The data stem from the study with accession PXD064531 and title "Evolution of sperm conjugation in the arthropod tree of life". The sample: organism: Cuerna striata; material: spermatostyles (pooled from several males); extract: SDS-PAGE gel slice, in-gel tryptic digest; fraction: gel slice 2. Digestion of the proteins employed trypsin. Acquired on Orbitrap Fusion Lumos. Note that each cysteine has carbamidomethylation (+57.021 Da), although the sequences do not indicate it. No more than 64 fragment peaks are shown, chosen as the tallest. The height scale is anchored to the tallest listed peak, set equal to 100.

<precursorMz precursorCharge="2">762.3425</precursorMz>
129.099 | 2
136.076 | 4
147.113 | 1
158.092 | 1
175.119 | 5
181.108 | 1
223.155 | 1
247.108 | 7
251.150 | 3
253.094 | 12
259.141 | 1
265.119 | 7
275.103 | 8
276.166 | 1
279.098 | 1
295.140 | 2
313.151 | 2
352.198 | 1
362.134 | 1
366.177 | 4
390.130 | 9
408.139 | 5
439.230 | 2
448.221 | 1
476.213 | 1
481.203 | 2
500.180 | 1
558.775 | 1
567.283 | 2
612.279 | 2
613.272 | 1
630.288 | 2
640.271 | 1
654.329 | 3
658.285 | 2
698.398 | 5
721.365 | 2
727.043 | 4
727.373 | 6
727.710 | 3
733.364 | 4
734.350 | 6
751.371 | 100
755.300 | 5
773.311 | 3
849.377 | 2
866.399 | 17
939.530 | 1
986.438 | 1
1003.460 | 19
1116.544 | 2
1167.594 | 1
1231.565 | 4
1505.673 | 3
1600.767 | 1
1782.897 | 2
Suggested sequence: EYDLHDPSQYTR
Probability: 0.99
Elemental formula: C66H94N18O24; Mass error: +1.1 ppm; Explained intensity: 83%; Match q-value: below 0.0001; Measured neutral mass: 1522.670 Da
Annotated peaks: y6 at 751.37 | y8 at 1003.46 | y7 at 866.40 | HD internal at 253.09 | b3-H2O at 390.13 | b2-H2O at 275.10 | a2 at 265.12 | y6-NH3 at 734.35 | b3 at 408.14 | y1 at 175.12 | b6-H2O at 755.30 | DLH internal at 366.18 | imm. Y at 136.08 | y6-H2O at 733.36 | y10 at 1231.57 | b6 at 773.31 | LH internal at 251.15 | a5 at 630.29 | DLHD internal at 481.20 | y7-NH3 at 849.38 | PSQ internal at 313.15 | y9 at 1116.54 | y3 at 439.23 | b5 at 658.29 | PSQ-H2O internal at 295.14 | y4 at 567.28 | b5-H2O at 640.27 | y2-NH3 at 259.14 | y8-NH3 at 986.44 | LH-CO internal at 223.16 | y2 at 276.17 | YD internal at 279.10 | y9^2+ at 558.78 | PSQY internal at 476.21 | y1-NH3 at 158.09